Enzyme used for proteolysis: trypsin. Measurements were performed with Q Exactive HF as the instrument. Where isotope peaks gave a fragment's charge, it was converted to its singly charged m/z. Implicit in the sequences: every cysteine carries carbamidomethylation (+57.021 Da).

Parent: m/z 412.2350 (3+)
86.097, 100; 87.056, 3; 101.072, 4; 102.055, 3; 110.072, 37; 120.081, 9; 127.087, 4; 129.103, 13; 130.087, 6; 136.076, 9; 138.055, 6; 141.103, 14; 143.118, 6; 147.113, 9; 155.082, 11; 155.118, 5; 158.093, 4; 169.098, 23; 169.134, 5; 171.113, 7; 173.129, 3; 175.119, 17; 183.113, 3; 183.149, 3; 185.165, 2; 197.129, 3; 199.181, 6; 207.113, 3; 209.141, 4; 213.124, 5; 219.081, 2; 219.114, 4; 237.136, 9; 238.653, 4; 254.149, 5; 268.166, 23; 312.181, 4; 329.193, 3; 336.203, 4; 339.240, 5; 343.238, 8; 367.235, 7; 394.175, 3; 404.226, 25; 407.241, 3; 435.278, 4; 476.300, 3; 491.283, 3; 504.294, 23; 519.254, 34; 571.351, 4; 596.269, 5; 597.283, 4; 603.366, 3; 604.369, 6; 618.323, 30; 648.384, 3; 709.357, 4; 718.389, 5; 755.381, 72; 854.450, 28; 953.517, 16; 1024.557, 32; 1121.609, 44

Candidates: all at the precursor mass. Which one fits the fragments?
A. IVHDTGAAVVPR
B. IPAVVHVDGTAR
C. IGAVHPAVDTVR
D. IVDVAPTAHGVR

It's B: IPAVVHVDGTAR. Matched b and y ions: 2 for A, 9 for B, 3 for C and 2 for D.

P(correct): 99%
Peaks accounted for: y1+ 175.119 | y4+ 404.226 | y5+ 519.254 | y6+ 618.323 | y7+ 755.381 | y8+ 854.450 | y9+ 953.517 | y10+ 1024.557 | y11+ 1121.609 | y1-NH3+ 158.093 | y3-H2O+ 329.193 | a2+ 183.149 | int. PA-CO 141.103 | int. AV-CO 143.118 | int. PA 169.098 | int. AV 171.113 | int. VH-CO 209.141 | int. VH 237.136 | int. PAV 268.166 | int. VVH 336.203 | int. PAVV 367.235 | int. AVVH 407.241 | int. PAVVH 504.294 | int. PAVVHV 603.366 | immonium L/I 86.097 | immonium H 110.072